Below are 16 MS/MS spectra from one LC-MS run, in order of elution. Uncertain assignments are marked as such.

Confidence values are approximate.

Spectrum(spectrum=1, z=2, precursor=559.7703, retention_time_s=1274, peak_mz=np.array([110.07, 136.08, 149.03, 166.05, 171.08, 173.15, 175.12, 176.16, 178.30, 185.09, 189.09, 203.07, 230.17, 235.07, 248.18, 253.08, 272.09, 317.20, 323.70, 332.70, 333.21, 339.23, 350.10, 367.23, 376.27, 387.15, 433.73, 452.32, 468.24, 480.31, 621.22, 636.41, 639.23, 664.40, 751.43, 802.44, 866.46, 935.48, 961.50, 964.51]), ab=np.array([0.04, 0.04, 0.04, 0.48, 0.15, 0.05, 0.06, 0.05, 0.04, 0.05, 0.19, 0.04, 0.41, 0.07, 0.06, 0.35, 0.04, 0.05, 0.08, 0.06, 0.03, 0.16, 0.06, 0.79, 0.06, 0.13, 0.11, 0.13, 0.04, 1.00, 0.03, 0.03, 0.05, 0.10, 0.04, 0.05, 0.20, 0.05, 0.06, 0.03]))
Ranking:
- [TMT6plex]-HLPSSDSM[Oxidation]: 99%
Formula: C43[13C]4H76N11[15N]O17S
Intensity explained: 85%
Peptide ends: one end was not made by the enzyme
Fragment ions:
- immonium H, 110.07
- y1, 166.05
- int(PS), 185.09
- y2-CH4SO, 189.09
- int(SD), 203.07
- whole tag, 230.17
- y2-H2O, 235.07
- y2, 253.08
- b4-H2O++, 323.70
- b4++, 332.70
- a1, 339.23
- y3-H2O, 350.10
- b1, 367.23
- int(PSSD), 387.15
- b6++, 433.73
- a2, 452.32
- b7-H2O++, 468.24
- b2, 480.31
- y6-H2O, 621.22
- a4, 636.41
- y6, 639.23
- b4, 664.40
- b5, 751.43
- b6, 866.46
- b7-H2O, 935.48

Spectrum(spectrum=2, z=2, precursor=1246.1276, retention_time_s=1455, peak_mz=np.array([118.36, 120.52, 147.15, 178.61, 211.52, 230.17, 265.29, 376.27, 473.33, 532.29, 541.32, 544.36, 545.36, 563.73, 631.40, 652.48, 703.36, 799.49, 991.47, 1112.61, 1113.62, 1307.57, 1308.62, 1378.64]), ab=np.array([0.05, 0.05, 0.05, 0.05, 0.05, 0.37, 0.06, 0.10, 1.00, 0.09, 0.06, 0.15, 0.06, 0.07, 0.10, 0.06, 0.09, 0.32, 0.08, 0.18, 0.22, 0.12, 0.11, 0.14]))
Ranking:
- [TMT6plex]-SSQGNSSNTQSAPSEPASAPK[TMT6plex] at M+1: 90%
Formula: C96[13C]8H170N28[15N]2O40
Intensity explained: 78%
Fragment ions:
- whole tag, 230.17
- y1, 376.27
- y2, 473.33
- b3, 532.29
- y3, 544.36
- y4, 631.40
- b5, 703.36
- y6, 799.49
- b8, 991.47
- y9, 1112.61
- y9 isotope, 1113.62
- b12, 1378.64

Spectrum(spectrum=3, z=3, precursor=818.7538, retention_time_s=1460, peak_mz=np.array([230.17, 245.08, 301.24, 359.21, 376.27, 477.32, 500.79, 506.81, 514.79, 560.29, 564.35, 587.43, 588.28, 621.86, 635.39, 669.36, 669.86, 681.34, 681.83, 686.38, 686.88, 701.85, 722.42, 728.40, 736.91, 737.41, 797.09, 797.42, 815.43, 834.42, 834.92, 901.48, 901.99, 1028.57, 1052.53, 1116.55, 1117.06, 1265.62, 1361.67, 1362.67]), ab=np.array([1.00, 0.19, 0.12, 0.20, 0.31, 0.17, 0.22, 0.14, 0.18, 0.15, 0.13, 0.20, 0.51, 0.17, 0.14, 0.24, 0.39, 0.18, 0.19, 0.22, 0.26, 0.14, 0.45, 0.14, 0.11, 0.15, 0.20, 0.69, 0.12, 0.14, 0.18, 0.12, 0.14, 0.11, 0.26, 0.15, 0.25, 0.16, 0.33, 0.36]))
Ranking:
- [TMT6plex]-ENDM[Oxidation]K[TMT6plex]PPDNTDSASTK[TMT6plex] at M+1: 99%
Formula: C93[13C]12H172N23[15N]3O38S
Intensity explained: 56%
Fragment ions:
- whole tag, 230.17
- b1, 359.21
- y1, 376.27
- y2, 477.32
- a3, 560.29
- y3, 564.35
- b3, 588.28
- y4, 635.39
- y11++, 681.34
- y11++ isotope, 681.83
- y5, 722.42
- p-CH4SO+++, 797.09
- p-CH4SO+++ isotope, 797.42
- b5-CH4SO, 1028.57
- y8, 1052.53
- y11, 1361.67
- y11 isotope, 1362.67

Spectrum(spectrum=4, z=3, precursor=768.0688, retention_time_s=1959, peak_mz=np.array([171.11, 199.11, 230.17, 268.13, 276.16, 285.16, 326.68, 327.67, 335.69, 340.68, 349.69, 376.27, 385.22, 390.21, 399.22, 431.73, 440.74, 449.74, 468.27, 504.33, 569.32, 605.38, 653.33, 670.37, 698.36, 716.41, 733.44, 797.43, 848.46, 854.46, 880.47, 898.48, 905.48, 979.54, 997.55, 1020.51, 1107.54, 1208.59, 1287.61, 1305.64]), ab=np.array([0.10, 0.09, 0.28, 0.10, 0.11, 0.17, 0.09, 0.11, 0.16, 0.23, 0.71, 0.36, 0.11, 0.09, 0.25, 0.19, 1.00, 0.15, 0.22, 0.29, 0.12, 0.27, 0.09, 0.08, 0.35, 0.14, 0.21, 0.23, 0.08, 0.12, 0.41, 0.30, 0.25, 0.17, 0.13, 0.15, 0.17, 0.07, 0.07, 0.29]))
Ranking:
- [TMT6plex]-THTEVTVPTSN[Deamidated]GDQTQK[TMT6plex]: 99%
Formula: C91[13C]8H162N24[15N]2O36
Intensity explained: 89%
Fragment ions:
- int(PT-CO), 171.11
- int(PT), 199.11
- whole tag, 230.17
- b3-H2O++, 276.16
- b3++, 285.16
- b4-H2O++, 340.68
- b4++, 349.69
- y1, 376.27
- b5-H2O++, 390.21
- b5++, 399.22
- b6-H2O++, 440.74
- b6++, 449.74
- b2, 468.27
- y2, 504.33
- b3, 569.32
- y3, 605.38
- y10++, 653.33
- a4, 670.37
- b4, 698.36
- y4-NH3, 716.41
- y4, 733.44
- b5, 797.43
- y5, 848.46
- b6-H2O, 880.47
- b6, 898.48
- y6, 905.48
- b7-H2O, 979.54
- b7, 997.55
- y7, 1020.51
- y8, 1107.54
- y9, 1208.59
- y10, 1305.64

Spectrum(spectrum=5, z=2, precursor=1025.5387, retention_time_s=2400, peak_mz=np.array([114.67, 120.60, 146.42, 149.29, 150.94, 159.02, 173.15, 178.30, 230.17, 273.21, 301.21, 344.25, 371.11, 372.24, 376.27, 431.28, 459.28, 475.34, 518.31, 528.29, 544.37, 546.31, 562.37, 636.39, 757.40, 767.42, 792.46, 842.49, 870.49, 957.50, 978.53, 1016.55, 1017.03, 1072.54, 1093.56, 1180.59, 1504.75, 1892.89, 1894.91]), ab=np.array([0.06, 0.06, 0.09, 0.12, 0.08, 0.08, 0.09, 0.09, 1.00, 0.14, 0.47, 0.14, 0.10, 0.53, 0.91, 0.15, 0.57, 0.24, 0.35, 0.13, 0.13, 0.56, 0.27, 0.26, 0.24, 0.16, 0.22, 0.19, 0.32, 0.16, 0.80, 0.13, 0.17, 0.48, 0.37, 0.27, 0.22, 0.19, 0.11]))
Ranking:
- [TMT6plex]-AASSPNLSN[Deamidated]GETESVK[TMT6plex]: 99%
Formula: C80[13C]8H146N20[15N]2O33
Intensity explained: 81%
Fragment ions:
- whole tag, 230.17
- a1, 273.21
- b1, 301.21
- a2, 344.25
- b2, 372.24
- y1, 376.27
- a3, 431.28
- b3, 459.28
- y2, 475.34
- a4, 518.31
- b4-H2O, 528.29
- y3-H2O, 544.37
- b4, 546.31
- y3, 562.37
- b6, 757.40
- y5, 792.46
- a7, 842.49
- b7, 870.49
- y7, 978.53
- p-NH3++, 1017.03
- b9, 1072.54
- y8, 1093.56
- y9, 1180.59

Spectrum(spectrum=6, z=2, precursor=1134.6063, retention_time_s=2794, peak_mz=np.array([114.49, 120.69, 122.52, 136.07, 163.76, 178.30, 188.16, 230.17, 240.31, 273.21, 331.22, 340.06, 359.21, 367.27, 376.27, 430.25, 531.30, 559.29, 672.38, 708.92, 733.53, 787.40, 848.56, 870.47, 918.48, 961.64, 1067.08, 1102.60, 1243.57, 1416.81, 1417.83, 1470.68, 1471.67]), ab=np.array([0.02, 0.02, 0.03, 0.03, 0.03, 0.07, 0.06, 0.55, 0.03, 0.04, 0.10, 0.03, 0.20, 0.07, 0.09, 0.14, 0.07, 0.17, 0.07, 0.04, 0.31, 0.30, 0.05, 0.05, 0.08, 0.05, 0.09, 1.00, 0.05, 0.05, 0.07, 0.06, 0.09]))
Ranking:
- [TMT6plex]-EAELDM[Oxidation]NEELDK[TMT6plex]K[TMT6plex] at M+1: 99%
Formula: C88[13C]12H166N19[15N]3O34S
Intensity explained: 54%
Fragment ions:
- whole tag, 230.17
- a1, 331.22
- b1, 359.21
- y1, 376.27
- b2, 430.25
- a3, 531.30
- b3, 559.29
- b4, 672.38
- y2, 733.53
- b5, 787.40
- y3, 848.56
- y4, 961.64
- y8-CH4SO, 1416.81
- b11-CH4SO, 1470.68

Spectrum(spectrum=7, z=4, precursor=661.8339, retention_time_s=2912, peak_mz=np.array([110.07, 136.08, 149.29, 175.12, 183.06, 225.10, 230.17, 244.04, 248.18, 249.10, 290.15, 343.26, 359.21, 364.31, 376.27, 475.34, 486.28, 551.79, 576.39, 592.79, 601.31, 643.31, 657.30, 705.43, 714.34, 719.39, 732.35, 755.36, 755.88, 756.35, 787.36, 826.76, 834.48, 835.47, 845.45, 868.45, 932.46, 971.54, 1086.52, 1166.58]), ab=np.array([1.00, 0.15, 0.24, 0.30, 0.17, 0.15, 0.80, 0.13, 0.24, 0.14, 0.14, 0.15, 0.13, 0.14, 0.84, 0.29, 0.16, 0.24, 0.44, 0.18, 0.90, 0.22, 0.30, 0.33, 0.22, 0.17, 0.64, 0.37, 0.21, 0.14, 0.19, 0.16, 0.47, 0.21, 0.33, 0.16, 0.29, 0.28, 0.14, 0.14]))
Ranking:
- [TMT6plex]-QQDMISHDELM[Oxidation]VHEETVK[TMT6plex] at M+1: 99%
Formula: C106[13C]8H185N27[15N]2O38S2
Intensity explained: 66%
Fragment ions:
- immonium H, 110.07
- int(SH), 225.10
- whole tag, 230.17
- y1, 376.27
- y2, 475.34
- y6++, 486.28
- y3, 576.39
- b8++, 592.79
- b3, 601.31
- b9++, 657.30
- y4, 705.43
- b4-H2O, 714.34
- b4, 732.35
- b11++, 787.36
- y5, 834.48
- b5, 845.45
- b6, 932.46
- y6, 971.54

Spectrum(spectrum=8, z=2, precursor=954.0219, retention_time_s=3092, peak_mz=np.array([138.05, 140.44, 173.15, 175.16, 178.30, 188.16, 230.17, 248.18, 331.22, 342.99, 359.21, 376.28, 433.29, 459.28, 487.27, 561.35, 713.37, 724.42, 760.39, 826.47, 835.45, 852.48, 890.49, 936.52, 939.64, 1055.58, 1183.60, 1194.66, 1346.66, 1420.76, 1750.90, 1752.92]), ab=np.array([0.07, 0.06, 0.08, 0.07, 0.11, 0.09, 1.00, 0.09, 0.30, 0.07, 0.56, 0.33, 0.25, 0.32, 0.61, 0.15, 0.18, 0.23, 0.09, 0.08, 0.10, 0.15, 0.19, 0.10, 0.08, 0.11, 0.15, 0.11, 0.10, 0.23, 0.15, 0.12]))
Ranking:
- [TMT6plex]-EQPELEVQYQGK[TMT6plex] at M+1: 80%
- [TMT6plex]-EQPELEVQ[Deamidated]YQGK[TMT6plex]: 20%
The extra dalton could be deamidation or an isotope peak.
Fragment ions for the leading candidate:
- whole tag, 230.17
- a1, 331.22
- b1, 359.21
- y1, 376.28
- y2, 433.29
- a2, 459.28
- b2, 487.27
- y3, 561.35
- b4, 713.37
- y4, 724.42
- y5-NH3, 835.45
- y5, 852.48

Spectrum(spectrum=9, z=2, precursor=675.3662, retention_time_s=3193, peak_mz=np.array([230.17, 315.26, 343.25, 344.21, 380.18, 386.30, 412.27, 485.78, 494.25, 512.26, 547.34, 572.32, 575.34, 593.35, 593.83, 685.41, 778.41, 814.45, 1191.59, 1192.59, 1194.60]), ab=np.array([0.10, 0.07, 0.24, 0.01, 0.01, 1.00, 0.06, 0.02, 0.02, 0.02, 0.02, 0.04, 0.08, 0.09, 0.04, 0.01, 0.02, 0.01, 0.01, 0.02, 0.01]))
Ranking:
- [TMT6plex]-NLDIERPTY: 85%
Formula: C57[13C]4H97N14[15N]O19
Intensity explained: 11%
Peptide ends: one end was not made by the enzyme
Fragment ions:
- whole tag, 230.17
- b1, 344.21
- y3, 380.18
- b6++, 485.78
- b3, 572.32
- b4, 685.41
- y6, 778.41
- b5, 814.45

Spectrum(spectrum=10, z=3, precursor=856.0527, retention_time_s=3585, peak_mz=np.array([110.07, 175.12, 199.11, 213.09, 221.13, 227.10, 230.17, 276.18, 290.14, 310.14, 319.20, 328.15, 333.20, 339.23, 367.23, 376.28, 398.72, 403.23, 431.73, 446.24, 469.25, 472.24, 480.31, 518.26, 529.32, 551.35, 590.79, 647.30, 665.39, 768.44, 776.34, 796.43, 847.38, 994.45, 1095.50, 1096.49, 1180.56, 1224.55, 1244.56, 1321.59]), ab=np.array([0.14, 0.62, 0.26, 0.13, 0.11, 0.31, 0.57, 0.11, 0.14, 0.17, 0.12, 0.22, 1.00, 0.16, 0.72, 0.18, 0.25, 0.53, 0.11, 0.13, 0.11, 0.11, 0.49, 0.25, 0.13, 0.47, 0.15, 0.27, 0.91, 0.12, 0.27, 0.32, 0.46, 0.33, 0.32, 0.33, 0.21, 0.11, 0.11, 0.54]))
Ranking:
- [TMT6plex]-HLANMM[Oxidation]GEDPETFAEEDIDR at M+1: 99%
Formula: C104[13C]4H166N27[15N]O40S2
Intensity explained: 90%
Fragment ions:
- immonium H, 110.07
- y1, 175.12
- int(PE-CO), 199.11
- int(DP), 213.09
- int(PE), 227.10
- whole tag, 230.17
- b3++, 276.18
- y2, 290.14
- int(PET-H2O), 310.14
- int(PET), 328.15
- b4++, 333.20
- a1, 339.23
- b1, 367.23
- b5++, 398.72
- y3, 403.23
- b6++, 472.24
- b2, 480.31
- y4, 518.26
- b3, 551.35
- y5, 647.30
- b4, 665.39
- a5, 768.44
- y6, 776.34
- b5, 796.43
- y7, 847.38
- y8, 994.45
- y9, 1095.50
- y9 isotope, 1096.49
- b9-CH4SO, 1180.56
- b9, 1244.56
- y11, 1321.59

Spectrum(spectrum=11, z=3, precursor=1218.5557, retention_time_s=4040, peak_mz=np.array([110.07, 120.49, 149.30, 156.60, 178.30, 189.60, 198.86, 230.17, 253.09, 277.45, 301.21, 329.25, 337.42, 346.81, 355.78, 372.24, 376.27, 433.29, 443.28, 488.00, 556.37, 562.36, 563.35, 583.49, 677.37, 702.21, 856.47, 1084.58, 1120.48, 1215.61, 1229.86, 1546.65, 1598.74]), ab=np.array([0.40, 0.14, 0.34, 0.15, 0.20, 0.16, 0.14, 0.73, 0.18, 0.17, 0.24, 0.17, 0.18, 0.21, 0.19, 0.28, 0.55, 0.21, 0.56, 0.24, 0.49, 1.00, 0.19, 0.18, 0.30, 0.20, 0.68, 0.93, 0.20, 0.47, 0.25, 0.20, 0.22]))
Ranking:
- [TMT6plex]-AAALGQDLDMHDADEDASGSGGGQQYADDWK[TMT6plex] at M+1: 90%
Formula: C147[13C]8H232N40[15N]2O58S
Intensity explained: 65%
Fragment ions:
- immonium H, 110.07
- whole tag, 230.17
- int(HD), 253.09
- b1, 301.21
- b2, 372.24
- y1, 376.27
- b3, 443.28
- b4, 556.37
- y2, 562.36
- y3, 677.37
- b7, 856.47
- b9, 1084.58
- b21-NH3++, 1120.48
- b10, 1215.61

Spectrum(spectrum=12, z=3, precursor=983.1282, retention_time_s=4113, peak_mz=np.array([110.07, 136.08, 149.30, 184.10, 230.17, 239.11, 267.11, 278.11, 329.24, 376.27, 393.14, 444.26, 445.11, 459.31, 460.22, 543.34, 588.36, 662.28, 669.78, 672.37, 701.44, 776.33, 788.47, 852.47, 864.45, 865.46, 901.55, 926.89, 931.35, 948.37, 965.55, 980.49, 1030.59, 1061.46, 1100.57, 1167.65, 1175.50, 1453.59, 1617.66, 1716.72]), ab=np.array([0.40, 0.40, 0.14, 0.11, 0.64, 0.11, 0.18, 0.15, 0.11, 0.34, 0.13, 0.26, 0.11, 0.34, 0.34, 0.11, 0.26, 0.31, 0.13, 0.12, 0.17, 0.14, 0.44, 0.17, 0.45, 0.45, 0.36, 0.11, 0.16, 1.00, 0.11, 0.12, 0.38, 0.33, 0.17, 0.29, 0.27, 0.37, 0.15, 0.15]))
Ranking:
- [TMT6plex]-DDSDNGDINYDYVHELSLEM[Oxidation]K[TMT6plex] at M+1: 99%
Formula: C120[13C]8H194N28[15N]2O47S
Intensity explained: 75%
Fragment ions:
- immonium H, 110.07
- immonium Y, 136.08
- whole tag, 230.17
- int(HE-CO), 239.11
- int(HE), 267.11
- int(NY), 278.11
- y1, 376.27
- int(NYD), 393.14
- y2-CH4SO, 459.31
- b2, 460.22
- y3-CH4SO, 588.36
- b4, 662.28
- y4-CH4SO, 701.44
- b5, 776.33
- y5-CH4SO, 788.47
- y5, 852.47
- y6-CH4SO, 901.55
- b14++, 926.89
- b7-NH3, 931.35
- b7, 948.37
- y6, 965.55
- y7-CH4SO, 1030.59
- b8, 1061.46
- y8-CH4SO, 1167.65
- b9, 1175.50
- b11, 1453.59

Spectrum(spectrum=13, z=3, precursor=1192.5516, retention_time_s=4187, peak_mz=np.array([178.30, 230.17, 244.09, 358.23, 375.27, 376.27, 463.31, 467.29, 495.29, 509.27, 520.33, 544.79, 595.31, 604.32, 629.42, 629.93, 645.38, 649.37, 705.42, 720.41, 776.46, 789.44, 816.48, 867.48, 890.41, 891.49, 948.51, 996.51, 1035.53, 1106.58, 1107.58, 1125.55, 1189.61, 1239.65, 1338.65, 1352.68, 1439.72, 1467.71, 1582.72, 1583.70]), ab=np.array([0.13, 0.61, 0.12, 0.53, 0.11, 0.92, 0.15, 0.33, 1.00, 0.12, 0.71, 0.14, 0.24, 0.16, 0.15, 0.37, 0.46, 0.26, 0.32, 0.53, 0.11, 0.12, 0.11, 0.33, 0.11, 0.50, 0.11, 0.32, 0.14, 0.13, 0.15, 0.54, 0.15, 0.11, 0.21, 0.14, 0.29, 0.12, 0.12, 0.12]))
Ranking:
- [TMT6plex]-QHPLADGSATMEDM[Oxidation]NEYSNIEEFAEGSK[TMT6plex] at M+1: 98%
Formula: C145[13C]8H234N36[15N]2O56S2
Intensity explained: 83%
Fragment ions:
- whole tag, 230.17
- int(NE), 244.09
- b1, 358.23
- y1, 376.27
- y2, 463.31
- a2, 467.29
- b2, 495.29
- b8-H2O++, 509.27
- y3, 520.33
- b9-H2O++, 544.79
- b10-H2O++, 595.31
- b10++, 604.32
- y4, 649.37
- b4, 705.42
- y5, 720.41
- b5, 776.46
- y6, 867.48
- b6, 891.49
- b7, 948.51
- y7, 996.51
- b9, 1106.58
- b9 isotope, 1107.58
- y8, 1125.55
- b10-H2O, 1189.61
- b11, 1338.65
- y10, 1352.68
- y11, 1439.72
- b12, 1467.71
- b13, 1582.72

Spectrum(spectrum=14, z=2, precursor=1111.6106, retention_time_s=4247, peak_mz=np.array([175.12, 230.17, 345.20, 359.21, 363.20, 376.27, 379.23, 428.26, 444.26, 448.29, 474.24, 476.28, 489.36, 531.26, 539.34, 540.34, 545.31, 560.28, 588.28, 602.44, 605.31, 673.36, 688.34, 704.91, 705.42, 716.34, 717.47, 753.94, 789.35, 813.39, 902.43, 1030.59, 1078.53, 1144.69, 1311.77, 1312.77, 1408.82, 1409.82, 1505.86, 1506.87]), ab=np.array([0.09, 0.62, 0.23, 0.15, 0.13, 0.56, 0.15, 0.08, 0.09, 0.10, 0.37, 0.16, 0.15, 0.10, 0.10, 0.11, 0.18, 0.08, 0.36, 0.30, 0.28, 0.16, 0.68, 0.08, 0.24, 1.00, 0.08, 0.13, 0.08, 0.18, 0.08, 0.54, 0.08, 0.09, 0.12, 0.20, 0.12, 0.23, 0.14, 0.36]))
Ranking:
- [TMT6plex]-EDGGQPPPALPSEDLLK[TMT6plex] at M+1: 99%
Formula: C93[13C]8H163N21[15N]2O32
Intensity explained: 74%
Fragment ions:
- whole tag, 230.17
- b1, 359.21
- int(PPPA), 363.20
- y1, 376.27
- int(PPAL), 379.23
- b2, 474.24
- int(PPPAL), 476.28
- y2, 489.36
- b3, 531.26
- a4, 560.28
- b4, 588.28
- y3, 602.44
- a5, 688.34
- y11++, 704.91
- y11++ isotope, 705.42
- b5, 716.34
- y4, 717.47
- b6, 813.39
- y7, 1030.59
- b9, 1078.53
- y10, 1311.77
- y10 isotope, 1312.77
- y11, 1408.82
- y11 isotope, 1409.82

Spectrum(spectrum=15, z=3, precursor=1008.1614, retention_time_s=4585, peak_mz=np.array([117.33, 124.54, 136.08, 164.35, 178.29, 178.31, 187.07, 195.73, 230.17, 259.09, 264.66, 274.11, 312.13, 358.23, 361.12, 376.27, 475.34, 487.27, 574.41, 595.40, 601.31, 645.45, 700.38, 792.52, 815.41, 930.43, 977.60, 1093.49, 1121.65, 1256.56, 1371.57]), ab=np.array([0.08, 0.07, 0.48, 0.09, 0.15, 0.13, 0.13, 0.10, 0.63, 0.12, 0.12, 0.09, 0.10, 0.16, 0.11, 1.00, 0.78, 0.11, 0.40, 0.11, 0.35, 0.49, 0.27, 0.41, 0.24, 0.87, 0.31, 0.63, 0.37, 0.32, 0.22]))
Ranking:
- [TMT6plex]-QENVDDYYDTGEELGSGQFAVVK[TMT6plex] at M+1: 99%
Formula: C127[13C]8H203N29[15N]2O47
Intensity explained: 89%
Fragment ions:
- immonium Y, 136.08
- int(GE), 187.07
- whole tag, 230.17
- int(EE), 259.09
- int(DTG), 274.11
- b1, 358.23
- y1, 376.27
- y2, 475.34
- b2, 487.27
- y3, 574.41
- b3, 601.31
- y4, 645.45
- b4, 700.38
- y5, 792.52
- b5, 815.41
- b6, 930.43
- y7, 977.60
- b7, 1093.49
- y9, 1121.65
- b8, 1256.56
- b9, 1371.57

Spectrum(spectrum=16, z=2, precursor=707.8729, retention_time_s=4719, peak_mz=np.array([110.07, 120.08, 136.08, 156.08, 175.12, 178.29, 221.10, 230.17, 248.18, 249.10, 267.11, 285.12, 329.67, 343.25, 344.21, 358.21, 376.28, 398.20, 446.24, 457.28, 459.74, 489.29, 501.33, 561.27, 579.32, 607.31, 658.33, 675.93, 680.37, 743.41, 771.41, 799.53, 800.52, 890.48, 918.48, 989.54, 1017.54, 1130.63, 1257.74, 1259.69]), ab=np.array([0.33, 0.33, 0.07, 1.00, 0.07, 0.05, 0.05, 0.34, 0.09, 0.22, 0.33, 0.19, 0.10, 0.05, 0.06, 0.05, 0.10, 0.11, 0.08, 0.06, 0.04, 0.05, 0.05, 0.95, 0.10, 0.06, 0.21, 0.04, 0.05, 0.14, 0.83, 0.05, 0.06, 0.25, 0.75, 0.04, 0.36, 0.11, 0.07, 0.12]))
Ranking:
- [TMT6plex]-SEDPLFVLEH: 99%
Formula: C62[13C]4H100N13[15N]O20
Intensity explained: 81%
Peptide ends: one end was not made by the enzyme
Fragment ions:
- immonium H, 110.07
- immonium F, 120.08
- y1, 156.08
- whole tag, 230.17
- y2-H2O, 267.11
- y2, 285.12
- int(PLF), 358.21
- y3, 398.20
- b2, 446.24
- int(PLFV), 457.28
- b3, 561.27
- b4, 658.33
- a5, 743.41
- b5, 771.41
- a6, 890.48
- b6, 918.48
- a7, 989.54
- b7, 1017.54
- b8, 1130.63

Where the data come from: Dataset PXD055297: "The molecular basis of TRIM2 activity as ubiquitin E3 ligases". The study's record names Homo sapiens and Mus musculus. The study identifies ubiquitination substrates of the E3 ligase TRIM2 with ubiquitin-specific proximity labelling and TMT proteomics in transfected HEK293-T cells, maps TMEM106B ubiquitination sites and interactors, and profiles the full proteome of wild type versus TRIM2/TRIM3 double knockout mouse stem cell-derived neurons. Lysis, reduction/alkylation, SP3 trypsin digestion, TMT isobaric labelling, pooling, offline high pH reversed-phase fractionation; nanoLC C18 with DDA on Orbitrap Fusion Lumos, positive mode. Experimental condition: method: TMT isobaric labelling, high pH reversed-phase fractionation, nanoLC-MS/MS DDA; fraction: fraction 7. Protease for the digest: trypsin. Fragmentation = HCD.